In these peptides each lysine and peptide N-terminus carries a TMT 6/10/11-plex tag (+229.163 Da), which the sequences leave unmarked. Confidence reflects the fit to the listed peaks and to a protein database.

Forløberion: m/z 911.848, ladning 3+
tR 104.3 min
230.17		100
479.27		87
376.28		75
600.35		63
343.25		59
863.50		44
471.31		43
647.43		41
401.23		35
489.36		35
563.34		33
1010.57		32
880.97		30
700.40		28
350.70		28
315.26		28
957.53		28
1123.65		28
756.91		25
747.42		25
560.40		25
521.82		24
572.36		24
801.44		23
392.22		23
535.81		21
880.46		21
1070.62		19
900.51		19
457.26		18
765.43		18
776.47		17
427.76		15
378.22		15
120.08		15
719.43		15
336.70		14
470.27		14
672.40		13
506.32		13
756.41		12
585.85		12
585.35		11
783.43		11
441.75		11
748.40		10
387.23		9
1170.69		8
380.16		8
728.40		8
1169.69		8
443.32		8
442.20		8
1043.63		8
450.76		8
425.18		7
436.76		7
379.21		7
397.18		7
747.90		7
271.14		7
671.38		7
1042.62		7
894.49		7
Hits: {"LYGHTVGIVGNNGVLFSESALK": 0.99}
PTMs: only the fixed ones
Elemental formula: C119[13C]8H203N29[15N]2O35
Intensity explained: 70%
Protein: Probable methylcrotonoyl-CoA carboxylase beta chain, mitochondrial (Mccc2, Q9V9A7)
Protein positions: 377-398
Observed mass: 2732.522 Da
Fragment assignments: cleaved tag = 230.17 | b7^2 = 479.27 | y1 = 376.28 | b1 = 343.25 | y6 = 863.50 | y4 = 647.43 | b5^2 = 401.23 | y2 = 489.36 | b3 = 563.34 | y7 = 1010.57 | b4 = 700.40 | b4^2 = 350.70 | a1 = 315.26 | b7 = 957.53 | y8 = 1123.65 | y3 = 560.40 | b5 = 801.44 | b5-H2O^2 = 392.22 | b8^2 = 535.81 | b8 = 1070.62 | b6 = 900.51 | y5 = 776.47 | Imm-F = 120.08 | b7-H2O^2 = 470.27 | a4 = 672.40 | b2 = 506.32 | b13^2 = 756.41 | b9^2 isotope = 585.85 | b9^2 = 585.35 | b5-H2O = 783.43 | b6-H2O^2 = 441.75 | b13-NH3^2 isotope = 748.40 | b9 isotope = 1170.69 | b9 = 1169.69 | a8 isotope = 1043.63 | b6^2 = 450.76 | b13-NH3^2 = 747.90 | int VGN = 271.14 | a8 = 1042.62

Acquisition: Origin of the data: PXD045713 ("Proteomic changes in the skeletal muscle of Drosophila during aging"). Sampled organism(s): Drosophila melanogaster. Recorded for this sample: run type: fraction series; strain: w1118; material: thorax (skeletal muscle), male; mixed conditions: age 1 week and 8 weeks; fraction: 8. Peptides were produced with trypsin as the protease. Spectra were acquired by HCD fragmentation; the instrument was Orbitrap Fusion.